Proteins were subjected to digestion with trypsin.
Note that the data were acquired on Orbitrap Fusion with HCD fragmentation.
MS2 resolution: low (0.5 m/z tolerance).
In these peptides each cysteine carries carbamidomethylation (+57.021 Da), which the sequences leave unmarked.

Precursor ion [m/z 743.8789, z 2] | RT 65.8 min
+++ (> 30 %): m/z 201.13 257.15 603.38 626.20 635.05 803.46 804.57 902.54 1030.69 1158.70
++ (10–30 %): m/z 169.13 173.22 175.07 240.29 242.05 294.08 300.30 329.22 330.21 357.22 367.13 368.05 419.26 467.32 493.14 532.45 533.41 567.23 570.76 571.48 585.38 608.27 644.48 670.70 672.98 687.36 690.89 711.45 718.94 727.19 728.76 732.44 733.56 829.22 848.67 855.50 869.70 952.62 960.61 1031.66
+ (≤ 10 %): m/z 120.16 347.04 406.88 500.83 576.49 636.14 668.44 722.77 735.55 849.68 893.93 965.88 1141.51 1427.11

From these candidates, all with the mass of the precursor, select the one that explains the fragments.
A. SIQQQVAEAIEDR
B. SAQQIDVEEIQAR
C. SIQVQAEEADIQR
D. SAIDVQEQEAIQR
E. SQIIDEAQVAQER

Answer: A

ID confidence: 0.99
Explained peaks:
175.07	y1
419.26	y3
532.45	y4
603.38	y5
732.44	y6
803.46	y7
902.54	y8
1030.69	y9
1158.70	y10
201.13	b2
329.22	b3
585.38	b5
635.05	y11-H2O^2
173.22	a2
804.57	y7 13C
1031.66	y9 13C